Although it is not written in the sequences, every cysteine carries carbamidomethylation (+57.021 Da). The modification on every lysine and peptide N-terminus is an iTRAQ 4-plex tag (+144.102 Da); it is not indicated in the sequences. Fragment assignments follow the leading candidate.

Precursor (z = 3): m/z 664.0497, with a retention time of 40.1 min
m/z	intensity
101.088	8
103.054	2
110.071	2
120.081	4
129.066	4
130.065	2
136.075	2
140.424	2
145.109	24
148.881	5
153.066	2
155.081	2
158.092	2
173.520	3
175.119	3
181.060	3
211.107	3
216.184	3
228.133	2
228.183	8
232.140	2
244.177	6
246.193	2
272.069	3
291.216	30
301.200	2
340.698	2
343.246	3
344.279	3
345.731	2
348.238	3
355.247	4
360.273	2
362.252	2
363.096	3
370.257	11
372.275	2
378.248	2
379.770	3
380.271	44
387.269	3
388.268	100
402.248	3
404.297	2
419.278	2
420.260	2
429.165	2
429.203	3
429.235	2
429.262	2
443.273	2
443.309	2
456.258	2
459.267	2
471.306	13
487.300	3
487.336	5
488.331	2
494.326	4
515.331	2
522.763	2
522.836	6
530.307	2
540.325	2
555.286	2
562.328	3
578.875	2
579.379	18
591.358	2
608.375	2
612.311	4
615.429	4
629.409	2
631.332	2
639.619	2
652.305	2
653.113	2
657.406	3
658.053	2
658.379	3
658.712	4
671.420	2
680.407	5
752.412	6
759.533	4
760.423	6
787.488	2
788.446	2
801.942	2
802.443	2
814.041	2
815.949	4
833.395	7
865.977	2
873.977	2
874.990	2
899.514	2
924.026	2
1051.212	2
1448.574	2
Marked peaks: 291.216 y(1) +K, 388.268 y(2) +P, 487.336 y(3) +V, 759.533 y(4) +K, 380.271 y(4)^2+, 494.326 y(6)^2+ +LD, 522.836 y(7)^2+ +G, 579.379 y(8)^2+ +L, 680.407 y(10)^2+ +SD, 760.423 y(11)^2+ +C, 244.177 b(1) +V, 343.246 b(2) +V, 471.306 b(3) +Q, 631.332 b(4) +C, 833.395 b(6) +SD, 752.412 b(11)^2+, 801.942 b(12)^2+ +V, 370.257 y(2)-H2O, 216.184 a(1), 443.309 a(3), 658.053 parent-H2O^3+, 658.379 parent-NH3^3+, 228.133 VQ internal, 344.279 KV-CO internal, 363.096 CSD internal, 372.275 KV internal, 487.300 DKV internal, 145.109 cleaved tag, 658.712 parent-NH3^3+ iso1, 802.443 b(12)^2+ iso1
Best candidate: VVQCSDLGLDKVPK
How sure: confident, 99%
Modifications: only the fixed ones; Chemical formula: C79[13C]9H152N21[15N]3O25S; Mass error: -1.1 ppm; Intensity explained: 66%; Backbone bonds with an ion: 11 of 13; Source protein: Decorin (DCN, P07585); Taxon: Homo sapiens; Neutral mass: 1989.127 Da; Residues whose order the peaks leave open: S5-D6, L9-D10

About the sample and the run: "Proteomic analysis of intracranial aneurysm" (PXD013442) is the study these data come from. Source organism: Homo sapiens. The sample: material: brain vessel tissue; groups in itraq mix: control and three intracranial aneurysm subgroups (pooled). Proteolytic enzyme: trypsin. For these measurements the instrument was LTQ Orbitrap and fragmentation was done by HCD.